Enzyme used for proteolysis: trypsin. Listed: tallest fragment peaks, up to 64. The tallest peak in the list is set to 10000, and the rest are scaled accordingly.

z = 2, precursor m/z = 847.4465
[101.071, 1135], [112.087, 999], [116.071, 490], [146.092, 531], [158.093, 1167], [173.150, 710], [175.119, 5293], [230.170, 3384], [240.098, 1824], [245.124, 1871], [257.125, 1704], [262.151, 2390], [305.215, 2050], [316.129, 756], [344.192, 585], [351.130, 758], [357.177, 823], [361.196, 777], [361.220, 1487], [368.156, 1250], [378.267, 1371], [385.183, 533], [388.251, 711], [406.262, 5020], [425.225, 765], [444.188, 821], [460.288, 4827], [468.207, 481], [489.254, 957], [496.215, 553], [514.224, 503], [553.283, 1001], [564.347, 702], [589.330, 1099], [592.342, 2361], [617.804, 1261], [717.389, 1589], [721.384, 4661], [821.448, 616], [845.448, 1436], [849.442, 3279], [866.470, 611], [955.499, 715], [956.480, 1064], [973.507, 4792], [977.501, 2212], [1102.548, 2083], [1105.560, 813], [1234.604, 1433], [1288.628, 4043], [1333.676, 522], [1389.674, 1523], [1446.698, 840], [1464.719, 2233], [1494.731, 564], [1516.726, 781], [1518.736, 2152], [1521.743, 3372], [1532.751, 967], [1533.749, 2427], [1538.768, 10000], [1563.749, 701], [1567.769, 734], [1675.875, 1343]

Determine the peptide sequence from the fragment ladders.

A neutral mass of 1692.878 Da follows from the precursor at m/z 847.4465 with charge 2+.

y series read C-terminus first; origin at water plus a proton (19.018):
y1 175.119: +156.101 = R
y2 262.151: +87.032 = S
y3 361.220: +99.069 = V
y4 460.288: +99.068 = V
y5 589.330: +129.042 = E
y6 717.389: +128.059 = Q
y7 845.448: +128.059 = Q
y8 973.507: +128.059 = Q
y9 1102.548: +129.041 = E
y10 1288.628: +186.080 = W
Mass difference, last y ion to MH+: 405.26 = T with the terminal +304.21

For the b series, read from the N-terminus and start from a proton (1.007):
b1 406.262: +405.255 = T with the terminal +304.21
b2 592.342: +186.080 = W
b3 721.384: +129.042 = E
b4 849.442: +128.058 = Q
b5 977.501: +128.059 = Q
b6 1105.560: +128.059 = Q
b7 1234.604: +129.044 = E
b8 1333.676: +99.072 = V
Whole peptide (MH+, less water) minus the last b ion: 342.20 = a gap that could be R + W

The matching sequence is (+304.21)-TWEQQQEVVSR, which has a calculated mass of 1692.876 Da.

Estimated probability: 99%
Fragment ions:
- 175.119: y1
- 262.151: y2
- 361.220: y3
- 460.288: y4
- 589.330: y5
- 717.389: y6
- 845.448: y7
- 973.507: y8
- 1102.548: y9
- 1288.628: y10
- 406.262: b1
- 592.342: b2
- 721.384: b3
- 849.442: b4
- 977.501: b5
- 1105.560: b6
- 1234.604: b7
- 1333.676: b8
- 158.093: y1-NH3
- 245.124: y2-NH3
- 344.192: y3-NH3
- 955.499: y8-H2O
- 956.480: y8-NH3
- 378.267: a1
- 564.347: a2
- 821.448: a4
- 257.125: internal QQ
- 316.129: internal WE
- 357.177: internal QEV
- 385.183: internal QQQ
- 444.188: internal WEQ
- 514.224: internal EQQQ
- 101.071: immonium Q
- 112.087: immonium R-NH3
- 305.215: tag ion